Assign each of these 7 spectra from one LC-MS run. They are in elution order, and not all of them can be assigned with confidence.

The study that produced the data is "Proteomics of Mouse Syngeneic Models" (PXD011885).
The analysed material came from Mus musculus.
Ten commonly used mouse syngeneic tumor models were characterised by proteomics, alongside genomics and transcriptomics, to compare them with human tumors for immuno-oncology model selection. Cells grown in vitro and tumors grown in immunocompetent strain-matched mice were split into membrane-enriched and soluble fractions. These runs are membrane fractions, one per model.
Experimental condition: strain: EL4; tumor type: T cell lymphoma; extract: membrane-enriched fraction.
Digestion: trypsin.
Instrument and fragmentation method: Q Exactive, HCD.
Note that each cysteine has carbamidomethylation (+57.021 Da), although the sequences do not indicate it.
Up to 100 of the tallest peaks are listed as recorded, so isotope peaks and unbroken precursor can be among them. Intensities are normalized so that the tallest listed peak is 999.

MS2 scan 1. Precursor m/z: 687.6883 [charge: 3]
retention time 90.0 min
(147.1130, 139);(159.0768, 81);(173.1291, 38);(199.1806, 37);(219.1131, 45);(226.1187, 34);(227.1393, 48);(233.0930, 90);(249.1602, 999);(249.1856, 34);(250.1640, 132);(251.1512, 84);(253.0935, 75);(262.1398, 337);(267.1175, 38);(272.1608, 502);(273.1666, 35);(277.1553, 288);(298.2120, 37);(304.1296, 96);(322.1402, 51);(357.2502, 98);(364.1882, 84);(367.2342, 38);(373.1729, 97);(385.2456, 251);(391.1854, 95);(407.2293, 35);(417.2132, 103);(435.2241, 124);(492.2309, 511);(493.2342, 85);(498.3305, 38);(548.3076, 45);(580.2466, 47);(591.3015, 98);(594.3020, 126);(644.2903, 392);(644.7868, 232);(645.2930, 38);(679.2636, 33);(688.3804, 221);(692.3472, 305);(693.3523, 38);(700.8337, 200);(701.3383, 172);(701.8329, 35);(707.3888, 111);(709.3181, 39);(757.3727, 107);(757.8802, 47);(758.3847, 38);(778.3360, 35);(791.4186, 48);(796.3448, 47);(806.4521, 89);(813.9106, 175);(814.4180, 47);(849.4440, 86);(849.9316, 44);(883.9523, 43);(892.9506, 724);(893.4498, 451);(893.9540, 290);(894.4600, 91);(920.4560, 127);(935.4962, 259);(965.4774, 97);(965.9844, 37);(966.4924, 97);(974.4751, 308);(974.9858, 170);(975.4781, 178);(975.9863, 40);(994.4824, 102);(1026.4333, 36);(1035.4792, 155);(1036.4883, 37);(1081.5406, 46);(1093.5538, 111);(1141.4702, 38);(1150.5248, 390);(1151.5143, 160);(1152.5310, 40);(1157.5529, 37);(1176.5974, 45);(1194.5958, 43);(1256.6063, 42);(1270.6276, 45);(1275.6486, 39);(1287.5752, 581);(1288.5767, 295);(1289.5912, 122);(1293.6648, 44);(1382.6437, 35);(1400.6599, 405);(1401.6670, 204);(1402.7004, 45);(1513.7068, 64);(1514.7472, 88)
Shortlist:
- YLGTLLRHCVMVEAAGDR (0.60)
Annotated peaks: a2 at 249.16, y16++ at 892.95, internal LGT at 272.16, y16++ isotope at 893.45, y12 at 1400.66, y16++ 2nd isotope at 893.95, b2 at 277.16, internal LGTL at 385.25, y12 isotope at 1401.67, y12++ at 700.83, y14++ at 813.91, y12++ isotope at 701.34, a2 isotope at 250.16, b4 at 435.22, y13++ at 757.37, b4-H2O at 417.21, y16++ 3rd isotope at 894.46, y13++ isotope at 757.88, y14++ isotope at 814.42, b5 at 548.31, y16-H2O++ at 883.95, y13++ 2nd isotope at 758.38, internal LGT isotope at 273.17, a4 at 407.23, y12-H2O at 1382.64

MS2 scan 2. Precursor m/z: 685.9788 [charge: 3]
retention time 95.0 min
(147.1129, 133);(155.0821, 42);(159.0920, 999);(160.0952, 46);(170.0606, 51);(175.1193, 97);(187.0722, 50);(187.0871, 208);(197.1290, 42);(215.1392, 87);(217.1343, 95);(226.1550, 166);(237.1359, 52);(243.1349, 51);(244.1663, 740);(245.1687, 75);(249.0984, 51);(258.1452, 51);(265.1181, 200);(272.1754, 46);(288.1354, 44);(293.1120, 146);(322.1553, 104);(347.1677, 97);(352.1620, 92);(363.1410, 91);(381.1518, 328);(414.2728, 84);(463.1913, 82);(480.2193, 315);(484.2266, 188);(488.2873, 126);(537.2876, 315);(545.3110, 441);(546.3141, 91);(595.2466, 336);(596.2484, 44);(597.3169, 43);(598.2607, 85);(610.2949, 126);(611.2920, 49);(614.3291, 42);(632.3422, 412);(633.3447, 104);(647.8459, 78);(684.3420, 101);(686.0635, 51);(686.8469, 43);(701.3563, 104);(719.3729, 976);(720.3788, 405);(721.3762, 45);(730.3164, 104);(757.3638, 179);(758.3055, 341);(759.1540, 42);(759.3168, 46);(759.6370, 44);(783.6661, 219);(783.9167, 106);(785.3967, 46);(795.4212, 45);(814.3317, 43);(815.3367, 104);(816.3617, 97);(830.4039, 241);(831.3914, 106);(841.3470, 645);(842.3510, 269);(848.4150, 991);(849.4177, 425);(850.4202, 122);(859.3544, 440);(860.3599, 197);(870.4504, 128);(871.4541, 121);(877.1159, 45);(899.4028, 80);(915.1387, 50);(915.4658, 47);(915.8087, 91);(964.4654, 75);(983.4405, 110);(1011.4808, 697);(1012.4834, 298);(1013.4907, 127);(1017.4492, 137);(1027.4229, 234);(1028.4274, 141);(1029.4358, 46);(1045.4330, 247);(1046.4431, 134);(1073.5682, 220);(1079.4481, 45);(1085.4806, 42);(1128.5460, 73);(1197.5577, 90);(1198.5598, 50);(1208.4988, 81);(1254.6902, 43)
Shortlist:
- DQHVDYTWYESSGPFPK (0.99)
Formula: C95H126N22O30
Intensity explained: 75%
From protein: CD48 antigen (Cd48, P18181)
Organism: Mus musculus
Annotated peaks: W immonium at 159.09, y8 at 848.42, y7 at 719.37, y2 at 244.17, y9 at 1011.48, b7-H2O at 841.35, y5 at 545.31, b7 at 859.35, y8 isotope at 849.42, y6 at 632.34, y7 isotope at 720.38, b6 at 758.31, b5 at 595.25, b3 at 381.15, b4 at 480.22, y9 isotope at 1012.48, b7-H2O isotope at 842.35, b8 at 1045.43, y8-H2O at 830.40, b8-H2O at 1027.42, internal YT at 265.12, b7 isotope at 860.36, y2-H2O at 226.16, internal YE at 293.11, b8-H2O isotope at 1028.43, a8 at 1017.45, b8 isotope at 1046.44, y1 at 147.11, y9 2nd isotope at 1013.49, y4 at 488.29, y8 2nd isotope at 850.42, y8-NH3 at 831.39, a6 at 730.32, y7-H2O at 701.36, y6 isotope at 633.34, internal HVD at 352.16, b3-H2O at 363.14, y5 isotope at 546.31, y10 at 1197.56, b4-NH3 at 463.19, b9 at 1208.50, y2 isotope at 245.17, internal HV at 237.14, y10 isotope at 1198.56, W immonium isotope at 160.10, b8-H2O 2nd isotope at 1029.44, y7 2nd isotope at 721.38, b5 isotope at 596.25, internal TW at 288.14, y6-H2O at 614.33, internal GP at 155.08

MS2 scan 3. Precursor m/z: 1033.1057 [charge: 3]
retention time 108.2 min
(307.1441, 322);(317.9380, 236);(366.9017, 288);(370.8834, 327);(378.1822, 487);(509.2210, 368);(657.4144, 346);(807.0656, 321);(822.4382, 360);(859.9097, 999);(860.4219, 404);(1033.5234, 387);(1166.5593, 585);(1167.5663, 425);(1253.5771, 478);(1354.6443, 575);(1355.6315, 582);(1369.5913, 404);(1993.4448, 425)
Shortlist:
- MTCSLFNGGPDSCGCVTSGGTESILMACK (0.60)
Annotated peaks: y11 at 1166.56, y13 at 1354.64, y3 at 378.18, y12 at 1253.58, y11 isotope at 1167.57, y4 at 509.22, y2 at 307.14

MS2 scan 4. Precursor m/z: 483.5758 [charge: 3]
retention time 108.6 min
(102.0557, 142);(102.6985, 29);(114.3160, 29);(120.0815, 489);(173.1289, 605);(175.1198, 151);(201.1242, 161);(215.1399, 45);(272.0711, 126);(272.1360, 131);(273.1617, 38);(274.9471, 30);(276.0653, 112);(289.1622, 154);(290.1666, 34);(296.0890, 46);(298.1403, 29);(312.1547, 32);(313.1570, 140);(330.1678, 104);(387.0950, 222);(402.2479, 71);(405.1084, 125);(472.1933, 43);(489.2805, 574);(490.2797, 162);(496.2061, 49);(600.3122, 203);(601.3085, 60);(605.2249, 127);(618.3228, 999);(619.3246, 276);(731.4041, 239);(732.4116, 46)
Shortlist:
- SIECDLLESLNR (0.99)
Formula: C59H101N17O23S
Intensity explained: 77%
Annotated peaks: y5 at 618.32, a2 at 173.13, y4 at 489.28, y5 isotope at 619.32, y6 at 731.40, y5-H2O at 600.31, y4 isotope at 490.28, b2 at 201.12, y2 at 289.16, y1 at 175.12, E immonium at 102.06, y2-NH3 at 272.14, b5 at 605.22, internal ECD at 405.11, internal CD at 276.07, b3 at 330.17, y3 at 402.25, y6 isotope at 732.41, b4-H2O at 472.19, y2 isotope at 290.17, b3-H2O at 312.15

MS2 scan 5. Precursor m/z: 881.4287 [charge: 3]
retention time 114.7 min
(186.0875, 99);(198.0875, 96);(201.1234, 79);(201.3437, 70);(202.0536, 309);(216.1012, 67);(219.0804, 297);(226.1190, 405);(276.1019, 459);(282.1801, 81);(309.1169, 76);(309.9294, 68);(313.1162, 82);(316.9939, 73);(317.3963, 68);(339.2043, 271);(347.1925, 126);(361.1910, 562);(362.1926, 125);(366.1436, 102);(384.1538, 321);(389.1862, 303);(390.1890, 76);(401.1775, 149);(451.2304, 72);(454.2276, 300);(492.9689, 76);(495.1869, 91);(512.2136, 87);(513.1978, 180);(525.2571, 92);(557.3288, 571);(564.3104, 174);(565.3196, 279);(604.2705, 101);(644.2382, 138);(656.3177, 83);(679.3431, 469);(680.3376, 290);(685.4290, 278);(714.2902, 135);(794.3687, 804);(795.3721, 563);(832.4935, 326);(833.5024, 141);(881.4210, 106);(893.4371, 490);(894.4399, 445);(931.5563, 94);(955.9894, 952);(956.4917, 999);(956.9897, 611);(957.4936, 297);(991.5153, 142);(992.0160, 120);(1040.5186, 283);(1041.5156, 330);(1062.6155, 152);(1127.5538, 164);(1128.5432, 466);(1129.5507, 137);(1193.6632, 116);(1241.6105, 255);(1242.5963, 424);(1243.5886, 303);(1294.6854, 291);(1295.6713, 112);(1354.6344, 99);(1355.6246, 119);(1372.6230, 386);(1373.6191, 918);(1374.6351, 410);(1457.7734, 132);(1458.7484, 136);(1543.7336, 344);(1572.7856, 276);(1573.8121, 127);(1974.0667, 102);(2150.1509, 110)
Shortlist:
- GGTNAEMAPQIDYTMMVFKPIAEK (0.99)
Formula: C116H184N28O36S3
Intensity explained: 38%
From protein: RNA 3'-terminal phosphate cyclase (RtcA, Q9D7H3)
Organism: Mus musculus
Annotated peaks: y16++ isotope at 956.49, y16++ at 955.99, y16++ 2nd isotope at 956.99, y5 at 557.33, y7 at 832.49, b5-NH3 at 384.15, internal PQID at 454.23, y16++ 3rd isotope at 957.49, y11 at 1294.69, y6 at 685.43, y13 at 1572.79, internal PQI at 339.20, b6-NH3 at 513.20, y9 at 1062.62, b5 at 401.18, y17++ at 991.52, y7 isotope at 833.50, b7-NH3 at 644.24, b8-H2O at 714.29, y12 at 1457.77, y3 at 347.19, y17++ isotope at 992.02, y10 at 1193.66, b3-H2O at 198.09, y8 at 931.56, b6-H2O at 512.21, b4-NH3 at 313.12, internal PIA at 282.18, b3 at 216.10

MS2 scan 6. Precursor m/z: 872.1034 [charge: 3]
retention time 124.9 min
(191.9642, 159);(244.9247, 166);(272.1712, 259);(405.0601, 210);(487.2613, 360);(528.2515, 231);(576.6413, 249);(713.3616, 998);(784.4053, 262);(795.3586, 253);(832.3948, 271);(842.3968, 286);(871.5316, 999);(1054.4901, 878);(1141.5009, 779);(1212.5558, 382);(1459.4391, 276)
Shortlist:
- LLQQFTACLLDVASPDEPEPGASR (0.90)
Formula: C113H180N30O39S
Intensity explained: 52%
From protein: Chromatin assembly factor 1 subunit A (Chaf1a, Q9QWF0)
Organism: Mus musculus
Annotated peaks: y7 at 713.36, y10 at 1054.49, y11 at 1141.50, y12 at 1212.56, y5 at 487.26, y8 at 842.40

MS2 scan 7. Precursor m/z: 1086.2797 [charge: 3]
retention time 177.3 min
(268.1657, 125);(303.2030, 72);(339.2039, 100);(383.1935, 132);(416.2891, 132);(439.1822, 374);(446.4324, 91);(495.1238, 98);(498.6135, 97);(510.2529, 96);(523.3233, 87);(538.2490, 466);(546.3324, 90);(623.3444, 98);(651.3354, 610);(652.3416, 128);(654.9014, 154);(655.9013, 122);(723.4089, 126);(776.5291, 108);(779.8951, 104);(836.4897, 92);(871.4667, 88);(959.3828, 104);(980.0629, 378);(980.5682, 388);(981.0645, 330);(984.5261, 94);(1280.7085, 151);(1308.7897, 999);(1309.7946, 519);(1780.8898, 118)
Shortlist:
- DLFPAVDLLNSIPPDEVIPIGAAIEAGILVGK (0.60)
Annotated peaks: y14 at 1308.79, internal PPDEVI at 651.34, y14 isotope at 1309.79, internal PPDEV at 538.25, y20++ isotope at 980.57, y20++ at 980.06, internal PPDE at 439.18, y20++ 2nd isotope at 981.06, y14++ at 654.90, b12-H2O at 1280.71, y4 at 416.29, internal PAVD at 383.19, internal PPDEVI isotope at 652.34, internal PAV at 268.17, internal PIGA at 339.20, b9 at 984.53, b8 at 871.47, internal PIGAAI at 523.32, y3 at 303.20